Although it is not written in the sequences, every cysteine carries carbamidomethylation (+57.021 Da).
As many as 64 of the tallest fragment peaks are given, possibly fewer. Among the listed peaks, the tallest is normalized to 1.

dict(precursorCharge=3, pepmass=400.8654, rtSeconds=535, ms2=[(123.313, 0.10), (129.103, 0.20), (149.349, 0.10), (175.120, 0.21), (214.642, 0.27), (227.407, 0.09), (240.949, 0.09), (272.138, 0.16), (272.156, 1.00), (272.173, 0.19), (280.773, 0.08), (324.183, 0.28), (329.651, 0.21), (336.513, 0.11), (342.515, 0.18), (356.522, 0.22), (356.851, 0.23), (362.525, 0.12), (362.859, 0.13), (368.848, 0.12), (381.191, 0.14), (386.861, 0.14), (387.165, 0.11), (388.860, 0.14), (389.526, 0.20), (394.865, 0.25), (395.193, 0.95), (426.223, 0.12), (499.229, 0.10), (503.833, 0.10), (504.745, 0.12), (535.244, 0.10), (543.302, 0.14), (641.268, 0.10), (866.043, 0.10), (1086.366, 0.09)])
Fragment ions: y1 +R 175.12; y2 +P 272.17; y3(2+) +R 214.64; y4 +D 543.30; y4(2+) 272.16; y7(3+) +RRD 324.18; y8(3+) +D 362.53; b3 +DDR 387.17; b4(2+) +R 272.14; b5(2+) +D 329.65; b5-NH3 641.27; p-H2O(3+) 394.87; p-NH3(3+) 395.19; y8(3+) iso1 362.86
Assignment: DDRRDDRPR
Posterior probability: 0.99
Also possible: none found
PTMs: none
Molecular formula: C45H77N21O18
Monoisotopic mass: 1199.5755 Da
Precursor error: -1.0 ppm
Share of listed intensity explained: 59%
Bond coverage: 8 of 8
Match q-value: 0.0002
From protein: Eukaryotic translation initiation factor 3 subunit A (LOC113502878, A0A7E5WI27)
Protein positions: 998-1006
Taxon: Trichoplusia ni
Precursor neutral mass: 1199.574 Da
Residues whose order the peaks leave open: none

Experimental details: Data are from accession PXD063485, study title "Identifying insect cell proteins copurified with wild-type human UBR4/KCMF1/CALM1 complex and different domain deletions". Sample from Trichoplusia ni. Conditions of this sample: strain: High Five cells; material: purified recombinant human UBR4/KCMF1/CALM1 complex with copurified insect proteins; extract: HisTrap affinity and size-exclusion purification. For digestion, trypsin was used. For these measurements the instrument was Orbitrap Exploris 480 and fragmentation was done by HCD.